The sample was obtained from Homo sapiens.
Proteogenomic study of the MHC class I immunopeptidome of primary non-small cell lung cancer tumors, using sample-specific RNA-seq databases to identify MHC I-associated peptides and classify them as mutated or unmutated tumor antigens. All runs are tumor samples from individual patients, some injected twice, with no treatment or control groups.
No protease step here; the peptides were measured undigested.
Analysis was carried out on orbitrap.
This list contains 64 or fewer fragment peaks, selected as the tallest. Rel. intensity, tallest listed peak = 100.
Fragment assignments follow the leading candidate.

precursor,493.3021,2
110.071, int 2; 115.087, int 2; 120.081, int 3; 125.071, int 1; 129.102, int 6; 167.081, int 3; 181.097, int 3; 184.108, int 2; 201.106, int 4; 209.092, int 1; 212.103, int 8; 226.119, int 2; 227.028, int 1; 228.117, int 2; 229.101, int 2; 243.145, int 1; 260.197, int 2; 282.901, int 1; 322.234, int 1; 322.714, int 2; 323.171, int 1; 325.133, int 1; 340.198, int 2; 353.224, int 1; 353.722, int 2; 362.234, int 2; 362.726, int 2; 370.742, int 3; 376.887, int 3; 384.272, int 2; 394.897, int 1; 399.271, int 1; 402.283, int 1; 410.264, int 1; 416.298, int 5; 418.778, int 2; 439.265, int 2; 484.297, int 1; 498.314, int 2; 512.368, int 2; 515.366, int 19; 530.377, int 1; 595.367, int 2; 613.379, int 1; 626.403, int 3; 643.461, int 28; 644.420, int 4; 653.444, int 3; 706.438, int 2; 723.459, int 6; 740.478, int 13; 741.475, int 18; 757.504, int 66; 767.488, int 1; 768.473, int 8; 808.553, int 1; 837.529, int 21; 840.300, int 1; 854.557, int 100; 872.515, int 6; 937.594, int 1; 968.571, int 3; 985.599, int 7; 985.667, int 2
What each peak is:
int PN-CO	184.108
a2	201.106
int PN	212.103
b2	229.101
int NK	243.145
y2	260.197
y5++	322.234
b3-H2O	325.133
int PNK	340.198
y6-NH3++	370.742
int KVR	384.272
y3-NH3	399.271
y3	416.298
int PNKV	439.265
prec-H2O++	484.297
int NKVR	498.314
int KVRK	512.368
y4	515.366
int PNKVR	595.367
y5	643.461
int PNKVRK	723.459
y6-NH3	740.478
y6	757.504
y7-NH3	837.529
y7	854.557
prec	985.599
Possible sequences: {"MPNKVRKI": 0.99}
Monoisotopic mass: 984.5903 Da
Explained intensity: 75%
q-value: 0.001